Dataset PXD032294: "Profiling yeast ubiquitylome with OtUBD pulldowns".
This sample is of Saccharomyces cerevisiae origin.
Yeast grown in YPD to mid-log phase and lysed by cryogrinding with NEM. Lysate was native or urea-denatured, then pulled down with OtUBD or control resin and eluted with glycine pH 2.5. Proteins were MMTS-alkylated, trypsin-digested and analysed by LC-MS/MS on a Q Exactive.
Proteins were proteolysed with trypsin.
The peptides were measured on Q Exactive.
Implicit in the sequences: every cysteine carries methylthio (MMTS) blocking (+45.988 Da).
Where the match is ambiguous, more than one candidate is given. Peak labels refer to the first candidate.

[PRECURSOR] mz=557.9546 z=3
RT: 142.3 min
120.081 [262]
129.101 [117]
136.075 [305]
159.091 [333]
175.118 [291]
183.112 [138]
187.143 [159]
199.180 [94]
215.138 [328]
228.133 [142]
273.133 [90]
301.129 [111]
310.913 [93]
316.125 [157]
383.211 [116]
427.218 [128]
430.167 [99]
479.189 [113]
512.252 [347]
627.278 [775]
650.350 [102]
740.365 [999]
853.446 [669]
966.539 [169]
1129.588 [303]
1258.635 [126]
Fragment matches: 175.118 y1 +R, 383.211 y3 +AH, 512.252 y4 +E, 627.278 y5 +D, 740.365 y6 +I, 853.446 y7 +I, 966.539 y8 +I, 1129.588 y9 +Y, 1258.635 y10 +E, 228.133 b2 +IN, 273.133 int. NW-CO, 301.129 int. NW, 316.125 int. WE, 430.167 int. NWE, 479.189 int. WEY, 136.075 Imm-Y, 159.091 Imm-W
Top hit: INWEYIIIDEAHR
Estimated probability: 0.99
Other possibilities: none
Monoisotopic mass: 1670.8417 Da | Intensity explained: 78% | Bond coverage: 10 of 12 | From protein: ISWI chromatin-remodeling complex ATPase ISW1 (ISW1, P38144) | Position in protein: 316-328 | Species: Saccharomyces cerevisiae | Observed mass: 1670.842 Da